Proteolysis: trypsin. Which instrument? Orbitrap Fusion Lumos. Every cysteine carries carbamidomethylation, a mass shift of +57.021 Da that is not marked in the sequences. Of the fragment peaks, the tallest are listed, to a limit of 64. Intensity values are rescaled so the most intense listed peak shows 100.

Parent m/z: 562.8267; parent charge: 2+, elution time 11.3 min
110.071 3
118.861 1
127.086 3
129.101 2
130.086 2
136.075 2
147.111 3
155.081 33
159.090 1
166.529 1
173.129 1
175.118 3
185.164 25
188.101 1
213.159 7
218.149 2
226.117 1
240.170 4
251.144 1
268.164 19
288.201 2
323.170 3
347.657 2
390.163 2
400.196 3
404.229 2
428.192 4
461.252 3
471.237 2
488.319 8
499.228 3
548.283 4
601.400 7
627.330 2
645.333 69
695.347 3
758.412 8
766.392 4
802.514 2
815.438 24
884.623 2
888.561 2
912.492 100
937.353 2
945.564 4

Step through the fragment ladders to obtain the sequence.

For precursor m/z 562.8267 and charge 2+: neutral mass 1123.639 Da.

y-ion series, C-terminus onward, starting at 19.018 (water plus a proton):
y1 147.111: +128.093 = K
y2 218.149: +71.038 = A
y3 404.229: +186.080 = W
y4 461.252: +57.023 = G
y5 548.283: +87.031 = S
y6 645.333: +97.050 = P
y7 758.412: +113.079 = L/I
y8 815.438: +57.026 = G
y9 912.492: +97.054 = P
Step from the last y ion to MH+: 212.15 = perhaps L/I + V (order unknown)

That gives <gap 212.15>PGLPSGWAK; these steps do not settle the rest. Any L could be I.

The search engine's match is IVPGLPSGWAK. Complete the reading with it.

IV weighs 212.152, for the gap of 212.15.
Peptide mass: 1123.639 Da (calculated).

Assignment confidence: very high
Fragment annotation: 127.086 [int(PG-CO)]; 129.101 [y(1)-H2O]; 130.086 [y(1)-NH3]; 147.111 [y(1)]; 155.081 [int(PG)]; 159.090 [immonium W]; 185.164 [a(2)]; 213.159 [b(2)]; 218.149 [y(2)]; 268.164 [int(PGL)]; 323.170 [y(6) 2+]; 404.229 [y(3)]; 428.192 [int(PSGW)]; 461.252 [y(4)]; 499.228 [int(PSGWA)]; 548.283 [y(5)]; 645.333 [y(6)]; 758.412 [y(7)]; 815.438 [y(8)]; 912.492 [y(9)]